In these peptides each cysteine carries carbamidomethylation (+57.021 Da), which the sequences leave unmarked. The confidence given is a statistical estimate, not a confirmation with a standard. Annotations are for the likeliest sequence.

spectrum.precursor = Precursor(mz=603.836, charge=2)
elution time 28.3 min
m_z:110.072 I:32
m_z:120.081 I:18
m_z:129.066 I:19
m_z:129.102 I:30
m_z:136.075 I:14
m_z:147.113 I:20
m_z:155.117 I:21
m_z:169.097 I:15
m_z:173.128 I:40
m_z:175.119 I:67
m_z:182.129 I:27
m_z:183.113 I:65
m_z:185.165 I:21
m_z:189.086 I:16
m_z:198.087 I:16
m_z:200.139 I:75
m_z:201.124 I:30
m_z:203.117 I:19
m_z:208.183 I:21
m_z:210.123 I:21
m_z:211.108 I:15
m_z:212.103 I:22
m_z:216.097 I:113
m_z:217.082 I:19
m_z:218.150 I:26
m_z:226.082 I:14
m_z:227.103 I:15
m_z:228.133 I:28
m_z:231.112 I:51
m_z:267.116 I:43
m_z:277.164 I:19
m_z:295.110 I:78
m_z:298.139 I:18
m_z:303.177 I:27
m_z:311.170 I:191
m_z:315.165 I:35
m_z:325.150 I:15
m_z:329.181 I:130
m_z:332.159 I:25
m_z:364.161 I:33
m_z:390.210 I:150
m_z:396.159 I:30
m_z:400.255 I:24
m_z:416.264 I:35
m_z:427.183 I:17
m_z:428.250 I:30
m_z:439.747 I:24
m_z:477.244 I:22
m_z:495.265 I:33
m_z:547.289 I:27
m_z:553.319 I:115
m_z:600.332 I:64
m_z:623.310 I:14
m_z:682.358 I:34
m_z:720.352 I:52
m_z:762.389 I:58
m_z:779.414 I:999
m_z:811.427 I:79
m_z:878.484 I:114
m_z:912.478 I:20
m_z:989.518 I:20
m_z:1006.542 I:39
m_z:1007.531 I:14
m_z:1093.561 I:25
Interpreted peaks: [(175.12, "y1 +R"), (303.18, "y2 +Q"), (416.26, "y3 +I"), (553.32, "y4 +H"), (682.36, "y5 +E"), (779.41, "y6 +P"), (390.21, "y6++"), (878.48, "y7 +V"), (439.75, "y7++"), (1006.54, "y8 +Q"), (1093.56, "y9 +S"), (547.29, "y9++"), (201.12, "b2 +LS"), (329.18, "b3 +Q"), (428.25, "b4 +V"), (762.39, "y6-NH3"), (989.52, "y8-NH3"), (495.27, "y8-NH3++"), (183.11, "b2-H2O"), (311.17, "b3-H2O"), (173.13, "a2"), (400.26, "a4"), (198.09, "SQ-H2O internal"), (200.14, "QV-CO internal"), (216.10, "SQ internal"), (227.10, "PE internal"), (228.13, "QV internal"), (315.17, "SQV internal"), (364.16, "PEH internal"), (477.24, "PEHI internal"), (110.07, "H immonium")]
Peptide call: LSQVPEHIQR - secure, 99%
Modified residues: none; Formula: C52H87N17O16; Intensity explained: 75%; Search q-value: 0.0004; Measured neutral mass: 1205.657 Da; Termini: one end was not made by the enzyme; Order taken from the database: none

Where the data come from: The peptides come from proteins digested with trypsin. MS instrument: Q Exactive | fragmentation: HCD.